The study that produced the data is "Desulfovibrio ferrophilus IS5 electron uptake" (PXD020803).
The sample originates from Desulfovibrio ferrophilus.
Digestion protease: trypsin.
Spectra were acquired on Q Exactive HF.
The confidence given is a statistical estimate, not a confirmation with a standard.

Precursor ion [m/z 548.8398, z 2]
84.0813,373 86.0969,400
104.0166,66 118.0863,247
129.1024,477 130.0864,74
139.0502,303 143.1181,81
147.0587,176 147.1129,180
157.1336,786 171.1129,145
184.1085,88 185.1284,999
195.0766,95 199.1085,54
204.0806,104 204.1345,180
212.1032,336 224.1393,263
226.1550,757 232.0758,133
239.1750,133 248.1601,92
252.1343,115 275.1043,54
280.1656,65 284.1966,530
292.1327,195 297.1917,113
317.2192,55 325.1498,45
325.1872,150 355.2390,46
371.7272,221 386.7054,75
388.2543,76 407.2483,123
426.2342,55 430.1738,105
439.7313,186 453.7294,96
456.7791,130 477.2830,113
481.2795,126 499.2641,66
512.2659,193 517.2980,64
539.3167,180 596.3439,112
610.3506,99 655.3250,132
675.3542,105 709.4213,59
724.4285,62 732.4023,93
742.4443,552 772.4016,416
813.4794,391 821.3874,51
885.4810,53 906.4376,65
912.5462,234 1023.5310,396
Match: ALVAPKEALGK (confidence 0.99)
Chemical formula: C50H89N13O14
Theoretical neutral mass: 1095.6652 Da
Mass error: -0.1 ppm
Share of listed intensity explained: 59%
Cleavages seen: 8 of 10
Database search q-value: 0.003
Neutral mass: 1095.665 Da
Specificity: one end was not made by the enzyme
Residues the ladder does not order: A1-L2, P5-K6
Peaks accounted for:
y1+	147.1129
y2+	204.1345
y3+	317.2192
y4+	388.2543
y5+	517.2980
y7+	742.4443
y7++	371.7272
y8+	813.4794
y8++	407.2483
y9+	912.5462
y9++	456.7791
b2+	185.1284
b3+	284.1966
b4+	355.2390
b7+	709.4213
y1-H2O+	129.1024
y1-NH3+	130.0864
y7-H2O+	724.4285
a2+	157.1336
internal VA-CO	143.1181
internal VA	171.1129
internal PK	226.1550
internal APK	297.1917
internal APKE	426.2342
internal PKEAL	539.3167
internal PKEALG	596.3439
K-NH3 immonium	84.0813
L/I immonium	86.0969